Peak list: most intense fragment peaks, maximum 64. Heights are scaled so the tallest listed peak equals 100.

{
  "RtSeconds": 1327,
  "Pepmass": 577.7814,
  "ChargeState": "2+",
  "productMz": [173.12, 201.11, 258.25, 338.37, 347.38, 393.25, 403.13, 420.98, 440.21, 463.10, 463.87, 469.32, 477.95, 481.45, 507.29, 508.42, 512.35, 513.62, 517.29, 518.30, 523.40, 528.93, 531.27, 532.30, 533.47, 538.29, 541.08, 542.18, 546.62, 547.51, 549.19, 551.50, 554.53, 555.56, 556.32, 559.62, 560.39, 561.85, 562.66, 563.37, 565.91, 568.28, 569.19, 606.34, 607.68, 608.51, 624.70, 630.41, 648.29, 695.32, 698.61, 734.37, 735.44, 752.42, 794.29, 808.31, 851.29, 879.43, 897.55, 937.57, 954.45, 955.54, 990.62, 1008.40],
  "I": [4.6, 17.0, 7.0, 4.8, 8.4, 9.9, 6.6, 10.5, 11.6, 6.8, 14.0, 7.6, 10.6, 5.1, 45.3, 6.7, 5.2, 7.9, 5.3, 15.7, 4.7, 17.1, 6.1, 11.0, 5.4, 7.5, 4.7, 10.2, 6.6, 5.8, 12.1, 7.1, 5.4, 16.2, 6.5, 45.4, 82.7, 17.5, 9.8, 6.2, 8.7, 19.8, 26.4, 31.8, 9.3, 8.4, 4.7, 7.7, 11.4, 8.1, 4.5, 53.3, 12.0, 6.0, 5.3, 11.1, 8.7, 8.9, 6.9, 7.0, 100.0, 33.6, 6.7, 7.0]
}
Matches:
  AEGYQVC[+57.0215]SIK: secure, 99%
Calculated monoisotopic mass: 1153.5438 Da
Mass error: +3.9 ppm
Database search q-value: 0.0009
Neutral mass: 1153.548 Da
Order not fixed by the main ion series: S8-I9
Identified fragments: 347.38 = y3, 507.29 = y4, 606.34 = y5, 734.37 = y6, 897.55 = y7, 954.45 = y8, 477.95 = y8(2+), 542.18 = y9(2+), 201.11 = b2, 549.19 = b5, 648.29 = b6, 808.31 = b7, 1008.40 = b9, 879.43 = y7-18, 440.21 = y7-18(2+), 403.13 = b4-18, 531.27 = b5-18, 630.41 = b6-18, 173.12 = a2, 393.25 = a4, 508.42 = y4 isotope, 735.44 = y6 isotope, 955.54 = y8 isotope

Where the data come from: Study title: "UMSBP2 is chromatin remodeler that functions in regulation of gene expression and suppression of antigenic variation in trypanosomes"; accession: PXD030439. The sample material stems from Trypanosoma brucei. The sample: material: cell lysate; treatment: affinity pull-down with TbUMSBP2 bait; extract: high-salt eluate, SDS-PAGE gel band, tryptic digest. For digestion, trypsin was used. Note that the data were acquired on LTQ Orbitrap with CID fragmentation. MS2 resolution: low (0.5 m/z tolerance).